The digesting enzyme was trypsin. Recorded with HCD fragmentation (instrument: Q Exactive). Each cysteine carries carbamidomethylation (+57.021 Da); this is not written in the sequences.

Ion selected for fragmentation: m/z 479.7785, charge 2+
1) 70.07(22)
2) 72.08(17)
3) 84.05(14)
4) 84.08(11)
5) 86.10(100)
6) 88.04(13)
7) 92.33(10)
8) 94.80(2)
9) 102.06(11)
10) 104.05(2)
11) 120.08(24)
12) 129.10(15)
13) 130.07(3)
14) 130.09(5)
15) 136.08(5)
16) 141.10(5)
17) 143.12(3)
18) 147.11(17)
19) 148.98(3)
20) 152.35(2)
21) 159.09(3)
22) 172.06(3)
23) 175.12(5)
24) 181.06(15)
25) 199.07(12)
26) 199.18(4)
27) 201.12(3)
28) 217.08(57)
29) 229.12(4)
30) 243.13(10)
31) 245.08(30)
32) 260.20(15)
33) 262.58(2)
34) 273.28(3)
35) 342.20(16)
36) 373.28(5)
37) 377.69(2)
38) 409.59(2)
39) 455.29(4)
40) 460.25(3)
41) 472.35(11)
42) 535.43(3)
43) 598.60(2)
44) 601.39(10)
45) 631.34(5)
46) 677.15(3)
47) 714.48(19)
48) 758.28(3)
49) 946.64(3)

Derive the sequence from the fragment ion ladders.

The neutral mass is 957.542 Da for the 2+ precursor at m/z 479.7785.

y ions, from the C-terminus, starting at water plus a proton (19.018):
y1 147.11: +128.09 = K
y2 260.20: +113.09 = L/I
y3 373.28: +113.08 = L/I
y4 472.35: +99.07 = V
y5 601.39: +129.04 = E
y6 714.48: +113.09 = L/I
Remaining mass between the last y ion and MH+: 244.07 = maybe D + E, or M(+15.99) + P; order not shown

What the steps support is {244.07}LEVLLK; they leave the rest open. I and L are not distinguished.

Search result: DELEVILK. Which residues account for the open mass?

Gap 244.07 -> DE (244.070)
The whole peptide comes to 957.538 Da, against 957.542 measured.

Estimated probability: 99%
Peak assignments: {"72.08": "immonium V", "84.05": "immonium E-H2O", "84.08": "immonium K-NH3", "86.10": "immonium L/I", "88.04": "a1", "102.06": "immonium E", "129.10": "y1-H2O", "130.09": "y1-NH3", "147.11": "y1", "201.12": "int. EV-CO", "217.08": "a2", "229.12": "int. EV", "243.13": "int. EL", "245.08": "b2", "260.20": "y2", "342.20": "int. LEV", "373.28": "y3", "455.29": "int. LEVI", "472.35": "y4", "601.39": "y5", "714.48": "y6"}